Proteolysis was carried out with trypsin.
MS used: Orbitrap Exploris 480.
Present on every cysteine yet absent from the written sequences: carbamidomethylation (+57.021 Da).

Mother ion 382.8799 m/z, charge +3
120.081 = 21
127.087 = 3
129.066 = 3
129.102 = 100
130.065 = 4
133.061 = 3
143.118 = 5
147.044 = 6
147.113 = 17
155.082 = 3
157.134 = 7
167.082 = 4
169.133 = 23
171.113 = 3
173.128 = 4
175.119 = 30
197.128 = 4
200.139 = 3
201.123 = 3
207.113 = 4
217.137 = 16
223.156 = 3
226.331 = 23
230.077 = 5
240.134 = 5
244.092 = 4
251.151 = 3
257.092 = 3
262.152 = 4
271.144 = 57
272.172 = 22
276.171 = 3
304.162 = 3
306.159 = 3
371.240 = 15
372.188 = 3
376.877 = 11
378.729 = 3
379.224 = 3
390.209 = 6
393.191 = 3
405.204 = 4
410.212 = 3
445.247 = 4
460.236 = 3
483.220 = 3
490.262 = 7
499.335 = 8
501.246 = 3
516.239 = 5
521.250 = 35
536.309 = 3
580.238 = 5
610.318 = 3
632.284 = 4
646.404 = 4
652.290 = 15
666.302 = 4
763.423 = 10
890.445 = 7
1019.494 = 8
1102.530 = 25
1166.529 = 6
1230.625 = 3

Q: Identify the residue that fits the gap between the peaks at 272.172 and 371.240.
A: For a gap of 99.068, the match is valine (V), with residue mass 99.068.

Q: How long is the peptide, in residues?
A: Its length is 9 residues.

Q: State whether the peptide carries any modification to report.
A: No, there is none to report.

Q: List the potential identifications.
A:
  EKDQFKVPR, 0.99

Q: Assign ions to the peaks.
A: F immonium 120.081, y1 175.119, b2-H2O 240.134, y2 272.172, y3 371.240, internal-KDQ 372.188, p-H2O^3 376.877, y6-NH3^2 379.224, y7^2 445.247, b4-H2O 483.220, y4 499.335, y5 646.404